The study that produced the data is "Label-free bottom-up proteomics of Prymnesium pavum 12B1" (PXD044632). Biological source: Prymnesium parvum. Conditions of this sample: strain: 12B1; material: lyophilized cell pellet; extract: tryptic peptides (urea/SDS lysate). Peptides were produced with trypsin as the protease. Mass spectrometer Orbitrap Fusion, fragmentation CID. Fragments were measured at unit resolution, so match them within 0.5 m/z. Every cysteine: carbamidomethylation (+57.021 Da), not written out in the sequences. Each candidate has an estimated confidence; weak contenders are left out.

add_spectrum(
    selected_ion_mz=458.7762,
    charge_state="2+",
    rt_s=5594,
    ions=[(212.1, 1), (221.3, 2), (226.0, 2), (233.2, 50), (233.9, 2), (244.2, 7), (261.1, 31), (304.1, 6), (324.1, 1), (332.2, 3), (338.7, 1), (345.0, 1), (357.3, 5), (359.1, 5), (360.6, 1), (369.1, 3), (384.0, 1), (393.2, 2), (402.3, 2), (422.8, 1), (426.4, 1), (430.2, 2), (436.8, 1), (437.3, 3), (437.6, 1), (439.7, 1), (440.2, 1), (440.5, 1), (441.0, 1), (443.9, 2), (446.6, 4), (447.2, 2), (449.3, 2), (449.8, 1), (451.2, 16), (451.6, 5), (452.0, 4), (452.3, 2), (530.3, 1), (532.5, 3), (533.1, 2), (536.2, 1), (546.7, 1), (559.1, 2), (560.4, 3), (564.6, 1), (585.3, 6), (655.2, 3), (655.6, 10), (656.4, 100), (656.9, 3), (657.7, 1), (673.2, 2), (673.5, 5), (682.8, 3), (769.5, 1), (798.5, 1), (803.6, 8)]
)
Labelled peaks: a2+ at 233.2, y2+ at 244.2, b2+ at 261.1, b3+ at 332.2, y3+ at 357.3, b4+ at 447.2, b5+ at 560.4, y5+ at 585.3, b6-H2O+ at 655.6, y6+ at 656.4, b6+ at 673.5, y7+ at 803.6
Leading candidate: LFADLLPK
Certainty: 99%
Other candidates: none in contention
Modifications: none | Chemical formula: C45H73N9O11 | Theoretical neutral mass: 915.5430 Da | Mass error: -5.6 ppm | Intensity explained: 68% | Backbone bonds with an ion: 6 of 7 | Protein: Aquaporin (AB1Y20_018510, A0AB34JNH2) | Protein positions: 311-318 | Order not fixed by the main ion series: P7-K8